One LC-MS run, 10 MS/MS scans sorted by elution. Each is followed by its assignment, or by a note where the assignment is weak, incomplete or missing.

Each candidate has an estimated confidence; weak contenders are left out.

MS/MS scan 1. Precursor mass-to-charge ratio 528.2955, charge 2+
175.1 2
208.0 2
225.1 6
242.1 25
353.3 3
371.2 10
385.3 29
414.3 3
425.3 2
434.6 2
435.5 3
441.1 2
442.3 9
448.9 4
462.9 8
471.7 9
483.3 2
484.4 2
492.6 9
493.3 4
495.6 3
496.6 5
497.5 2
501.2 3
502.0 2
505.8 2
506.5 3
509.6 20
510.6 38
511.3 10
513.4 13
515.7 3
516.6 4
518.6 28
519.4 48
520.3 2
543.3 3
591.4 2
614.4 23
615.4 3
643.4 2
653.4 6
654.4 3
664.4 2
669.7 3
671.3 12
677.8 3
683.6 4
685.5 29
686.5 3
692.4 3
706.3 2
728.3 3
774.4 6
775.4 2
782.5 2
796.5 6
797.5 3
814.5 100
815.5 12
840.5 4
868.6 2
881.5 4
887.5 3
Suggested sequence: LQEATQPLR - 0.98
Theoretical neutral mass: 1054.5771 Da
Intensity explained: 63%
Neutral mass: 1054.576 Da
Stretches of unproven order: P7-L8
Identified fragments: 175.1 (y1), 385.3 (y3), 513.4 (y4), 614.4 (y5), 685.5 (y6), 814.5 (y7), 471.7 (y8(2+)), 242.1 (b2), 371.2 (b3), 442.3 (b4), 543.3 (b5), 671.3 (b6), 881.5 (b8), 796.5 (y7-H2O), 462.9 (y8-H2O(2+)), 225.1 (b2-NH3), 353.3 (b3-H2O), 653.4 (b6-H2O), 519.4 (parent-H2O(2+)), 615.4 (y5 iso1), 686.5 (y6 iso1), 815.5 (y7 iso1)

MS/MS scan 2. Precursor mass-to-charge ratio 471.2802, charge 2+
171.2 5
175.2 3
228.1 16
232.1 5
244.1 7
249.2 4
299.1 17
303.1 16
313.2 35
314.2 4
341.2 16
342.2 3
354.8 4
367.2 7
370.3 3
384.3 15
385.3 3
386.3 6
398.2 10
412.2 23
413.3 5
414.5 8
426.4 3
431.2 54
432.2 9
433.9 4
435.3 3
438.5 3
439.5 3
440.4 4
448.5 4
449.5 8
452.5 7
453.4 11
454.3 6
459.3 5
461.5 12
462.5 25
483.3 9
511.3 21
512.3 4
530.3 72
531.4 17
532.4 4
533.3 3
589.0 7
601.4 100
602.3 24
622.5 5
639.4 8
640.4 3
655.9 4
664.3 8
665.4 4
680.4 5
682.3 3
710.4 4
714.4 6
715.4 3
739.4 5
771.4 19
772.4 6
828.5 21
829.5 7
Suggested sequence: unknown
Neutral mass: 940.546 Da

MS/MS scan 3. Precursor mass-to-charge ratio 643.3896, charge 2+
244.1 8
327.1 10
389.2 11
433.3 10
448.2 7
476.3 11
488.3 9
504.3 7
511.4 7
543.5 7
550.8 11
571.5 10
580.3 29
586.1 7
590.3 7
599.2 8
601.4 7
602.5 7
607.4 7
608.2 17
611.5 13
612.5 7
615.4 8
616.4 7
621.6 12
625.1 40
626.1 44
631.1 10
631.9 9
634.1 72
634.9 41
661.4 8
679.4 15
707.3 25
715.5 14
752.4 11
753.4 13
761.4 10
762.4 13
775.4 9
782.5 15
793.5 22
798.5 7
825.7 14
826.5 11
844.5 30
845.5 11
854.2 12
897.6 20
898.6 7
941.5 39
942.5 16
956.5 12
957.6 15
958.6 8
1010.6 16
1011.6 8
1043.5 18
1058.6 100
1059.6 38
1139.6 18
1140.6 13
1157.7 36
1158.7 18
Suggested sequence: KVTIENLVIEK - 0.99
Theoretical neutral mass: 1284.7653 Da
Intensity explained: 40%
Neutral mass: 1284.765 Da
Stretches of unproven order: E10-K11
Identified fragments: 389.2 (y3), 488.3 (y4), 601.4 (y5), 715.5 (y6), 844.5 (y7), 957.6 (y8), 1058.6 (y9), 1157.7 (y10), 798.5 (b7), 897.6 (b8), 1010.6 (b9), 634.1 (parent-H2O(2+)), 845.5 (y7 iso1), 898.6 (b8 iso1), 958.6 (y8 iso1), 1011.6 (b9 iso1), 1059.6 (y9 iso1), 1158.7 (y10 iso1)

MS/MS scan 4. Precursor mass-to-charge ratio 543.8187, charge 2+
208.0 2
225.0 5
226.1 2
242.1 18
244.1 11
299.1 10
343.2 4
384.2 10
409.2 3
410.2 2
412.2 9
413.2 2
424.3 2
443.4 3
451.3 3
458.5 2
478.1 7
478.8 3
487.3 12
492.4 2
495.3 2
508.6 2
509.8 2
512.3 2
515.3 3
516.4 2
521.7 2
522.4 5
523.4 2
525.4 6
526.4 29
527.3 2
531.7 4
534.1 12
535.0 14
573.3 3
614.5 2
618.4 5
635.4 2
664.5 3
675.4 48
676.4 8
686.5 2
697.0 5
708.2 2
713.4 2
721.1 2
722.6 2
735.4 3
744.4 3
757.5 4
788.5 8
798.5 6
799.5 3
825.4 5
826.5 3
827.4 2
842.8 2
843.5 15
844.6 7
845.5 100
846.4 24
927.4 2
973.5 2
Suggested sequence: IQGIGAGFVPK - 0.98
Theoretical neutral mass: 1085.6233 Da
Intensity explained: 70%
Neutral mass: 1085.623 Da
Stretches of unproven order: A6-F8, P10-K11
Identified fragments: 244.1 (y2), 343.2 (y3), 618.4 (y6), 675.4 (y7), 788.5 (y8), 845.5 (y9), 973.5 (y10), 487.3 (y10(2+)), 242.1 (b2), 299.1 (b3), 412.2 (b4), 744.4 (b8), 843.5 (b9), 225.0 (b2-NH3), 451.3 (b5-H2O), 522.4 (b6-H2O), 825.4 (b9-H2O), 384.2 (a4), 512.3 (a6), 535.0 (parent-H2O(2+)), 413.2 (b4 iso1), 676.4 (y7 iso1), 844.6 (b9 iso1), 846.4 (y9 iso1)

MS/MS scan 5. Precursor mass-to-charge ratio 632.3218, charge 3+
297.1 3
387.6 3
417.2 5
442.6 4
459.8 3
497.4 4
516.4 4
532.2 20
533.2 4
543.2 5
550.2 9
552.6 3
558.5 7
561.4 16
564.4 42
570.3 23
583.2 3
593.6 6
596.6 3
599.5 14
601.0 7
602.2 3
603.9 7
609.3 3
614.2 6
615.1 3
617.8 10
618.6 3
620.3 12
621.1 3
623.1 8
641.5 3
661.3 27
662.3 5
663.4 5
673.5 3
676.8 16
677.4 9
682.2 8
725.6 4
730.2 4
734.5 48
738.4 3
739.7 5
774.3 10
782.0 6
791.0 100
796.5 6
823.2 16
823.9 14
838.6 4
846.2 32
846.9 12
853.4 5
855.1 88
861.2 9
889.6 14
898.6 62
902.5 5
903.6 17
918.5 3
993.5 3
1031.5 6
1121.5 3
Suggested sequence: NAGHAERTRQLEDELR - 0.80 or other - 0.20
Neutral mass: 1893.944 Da
Identified fragments: 417.2 (y3), 532.2 (y4), 661.3 (y5), 774.3 (y6), 902.5 (y7), 855.1 (y14(2+)), 993.5 (b9), 497.4 (b9(2+)), 1121.5 (b10), 561.4 (b10(2+)), 617.8 (b11(2+)), 861.2 (b15(2+)), 846.9 (y14-NH3(2+) or y14-H2O(2+)), 533.2 (y4 iso1), 662.3 (y5 iso1)

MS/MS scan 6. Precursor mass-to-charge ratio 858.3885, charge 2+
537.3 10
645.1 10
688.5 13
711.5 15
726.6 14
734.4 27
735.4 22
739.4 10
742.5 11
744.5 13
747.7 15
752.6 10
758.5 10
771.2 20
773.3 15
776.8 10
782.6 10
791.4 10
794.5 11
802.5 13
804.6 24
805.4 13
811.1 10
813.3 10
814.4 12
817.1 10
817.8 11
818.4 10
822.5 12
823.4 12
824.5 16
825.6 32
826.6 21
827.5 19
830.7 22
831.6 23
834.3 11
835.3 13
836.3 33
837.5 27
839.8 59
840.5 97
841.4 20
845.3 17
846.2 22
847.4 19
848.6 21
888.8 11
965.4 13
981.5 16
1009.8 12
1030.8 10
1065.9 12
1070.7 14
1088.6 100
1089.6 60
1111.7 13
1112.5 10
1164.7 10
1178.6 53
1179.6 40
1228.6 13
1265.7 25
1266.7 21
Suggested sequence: not identified
Neutral mass: 1714.762 Da

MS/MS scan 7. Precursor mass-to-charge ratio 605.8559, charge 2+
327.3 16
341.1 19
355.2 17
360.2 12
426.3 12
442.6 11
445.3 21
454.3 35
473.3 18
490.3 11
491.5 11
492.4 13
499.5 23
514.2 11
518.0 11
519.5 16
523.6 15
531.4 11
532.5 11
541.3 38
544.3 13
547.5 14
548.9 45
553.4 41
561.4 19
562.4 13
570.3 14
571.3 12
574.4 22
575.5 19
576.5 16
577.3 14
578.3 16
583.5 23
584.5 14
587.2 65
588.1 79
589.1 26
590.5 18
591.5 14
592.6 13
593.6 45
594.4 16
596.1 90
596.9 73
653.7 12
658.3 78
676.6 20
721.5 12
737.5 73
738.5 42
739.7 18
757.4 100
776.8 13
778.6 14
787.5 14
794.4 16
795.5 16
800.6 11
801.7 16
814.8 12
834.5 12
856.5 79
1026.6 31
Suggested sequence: not identified
Neutral mass: 1209.697 Da

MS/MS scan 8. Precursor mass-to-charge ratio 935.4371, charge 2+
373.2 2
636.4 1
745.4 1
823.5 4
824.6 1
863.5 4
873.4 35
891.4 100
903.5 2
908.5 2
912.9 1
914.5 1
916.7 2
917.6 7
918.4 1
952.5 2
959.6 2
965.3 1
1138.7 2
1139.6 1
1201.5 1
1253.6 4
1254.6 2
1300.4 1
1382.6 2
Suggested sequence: VESTAEDWEGTLEYIK - 0.90
Theoretical neutral mass: 1868.8680 Da
Intensity explained: 11%
Neutral mass: 1868.860 Da
Stretches of unproven order: V1-A5, G10-K16
Identified fragments: 823.5 (y7), 952.5 (y8), 1138.7 (y9), 1253.6 (y10), 1382.6 (y11), 918.4 (b8), 824.6 (y7 iso1), 1139.6 (y9 iso1), 1254.6 (y10 iso1)

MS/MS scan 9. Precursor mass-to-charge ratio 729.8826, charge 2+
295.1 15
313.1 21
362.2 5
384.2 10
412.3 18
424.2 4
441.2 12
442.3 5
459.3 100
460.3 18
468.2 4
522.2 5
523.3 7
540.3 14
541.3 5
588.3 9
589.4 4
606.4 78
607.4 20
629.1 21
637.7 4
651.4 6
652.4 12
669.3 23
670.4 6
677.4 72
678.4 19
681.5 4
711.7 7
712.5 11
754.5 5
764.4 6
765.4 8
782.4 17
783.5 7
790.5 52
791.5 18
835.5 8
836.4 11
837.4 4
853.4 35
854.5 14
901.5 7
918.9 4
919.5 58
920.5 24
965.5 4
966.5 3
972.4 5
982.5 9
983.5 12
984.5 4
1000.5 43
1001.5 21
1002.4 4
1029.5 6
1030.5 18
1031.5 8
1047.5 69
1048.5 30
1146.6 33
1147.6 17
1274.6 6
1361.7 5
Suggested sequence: not identified
Neutral mass: 1457.751 Da

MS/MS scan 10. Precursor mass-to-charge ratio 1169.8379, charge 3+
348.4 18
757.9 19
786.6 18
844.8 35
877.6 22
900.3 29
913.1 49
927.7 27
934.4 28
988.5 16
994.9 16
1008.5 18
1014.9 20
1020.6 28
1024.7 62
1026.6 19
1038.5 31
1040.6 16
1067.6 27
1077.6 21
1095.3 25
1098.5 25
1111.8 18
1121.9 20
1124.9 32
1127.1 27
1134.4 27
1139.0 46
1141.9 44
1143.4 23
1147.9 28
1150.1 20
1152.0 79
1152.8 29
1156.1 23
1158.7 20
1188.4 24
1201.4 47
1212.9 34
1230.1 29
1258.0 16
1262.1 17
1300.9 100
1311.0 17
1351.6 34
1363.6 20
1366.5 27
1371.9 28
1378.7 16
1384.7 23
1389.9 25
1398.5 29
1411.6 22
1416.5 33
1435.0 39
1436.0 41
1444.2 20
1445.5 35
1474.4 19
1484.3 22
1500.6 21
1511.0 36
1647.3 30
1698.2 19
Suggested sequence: none found
Neutral mass: 3506.492 Da

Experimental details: Proteins were subjected to digestion with trypsin. The measurements used LTQ Orbitrap Velos as the mass spectrometer and CID for fragmentation. Fragment masses are of low resolution, good to about 0.5 m/z.